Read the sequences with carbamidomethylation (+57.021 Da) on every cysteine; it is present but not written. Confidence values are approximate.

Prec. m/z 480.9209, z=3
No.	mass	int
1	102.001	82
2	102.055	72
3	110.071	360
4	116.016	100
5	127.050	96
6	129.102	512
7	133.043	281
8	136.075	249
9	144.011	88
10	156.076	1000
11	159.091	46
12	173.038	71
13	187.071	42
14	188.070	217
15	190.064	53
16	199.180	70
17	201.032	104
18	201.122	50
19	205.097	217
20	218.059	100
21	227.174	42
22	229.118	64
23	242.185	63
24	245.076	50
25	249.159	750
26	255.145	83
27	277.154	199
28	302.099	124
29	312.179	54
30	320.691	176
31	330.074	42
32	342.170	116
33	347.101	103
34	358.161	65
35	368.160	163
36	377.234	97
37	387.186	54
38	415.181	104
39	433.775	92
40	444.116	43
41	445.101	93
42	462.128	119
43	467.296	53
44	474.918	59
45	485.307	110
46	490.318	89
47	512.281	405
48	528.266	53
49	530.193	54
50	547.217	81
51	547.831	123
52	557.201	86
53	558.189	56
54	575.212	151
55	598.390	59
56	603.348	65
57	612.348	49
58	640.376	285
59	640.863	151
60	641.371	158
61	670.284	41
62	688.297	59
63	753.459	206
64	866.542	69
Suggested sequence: CGEDLIIKGISVH (prob. 99%)
Modified residues: only the fixed ones | Molecular formula: C62H105N17O20S | Precursor mass error: -2.3 ppm | Cleavages seen: 10 of 12 | Specificity: one end was not made by the enzyme | Order taken from the database: G9-S11
Labelled peaks: y1 (156.076), y2 (255.145), y5 (512.281), y6 (640.376), y6^2 (320.691), y7 (753.459), y7^2 (377.234), y8 (866.542), y8^2 (433.775), y9^2 (490.318), y10^2 (547.831), y11^2 (612.348), y12^2 (640.863), b2 (218.059), b3 (347.101), b4 (462.128), b5 (575.212), b6 (688.297), y6-NH3^2 (312.179), y11-H2O^2 (603.348), b4-H2O (444.116), b5-H2O (557.201), b6-H2O (670.284), a1 (133.043), a2 (190.064), a5 (547.217), precursor-H2O^3 (474.918), int(GE) (187.071), int(LI-CO) (199.180), int(IS) (201.122), int(LI) (227.174), int(DL) (229.118), int(IK) (242.185), int(ED) (245.076), int(GED) (302.099), int(EDL) (358.161), int(GEDL) (415.181), imm(E) (102.055), imm(H) (110.071)

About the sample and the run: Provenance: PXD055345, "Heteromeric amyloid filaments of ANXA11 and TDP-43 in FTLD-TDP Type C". The biological source of the sample is Homo sapiens. The sample: material: prefrontal cortex, sarkosyl-insoluble filament extract; clinical group: FTLD-TDP type C; extract: sarkosyl-insoluble, chymotrypsin digest; fraction: 4. Proteolysis was carried out with chymotrypsin. These are HCD spectra acquired on Q Exactive Plus.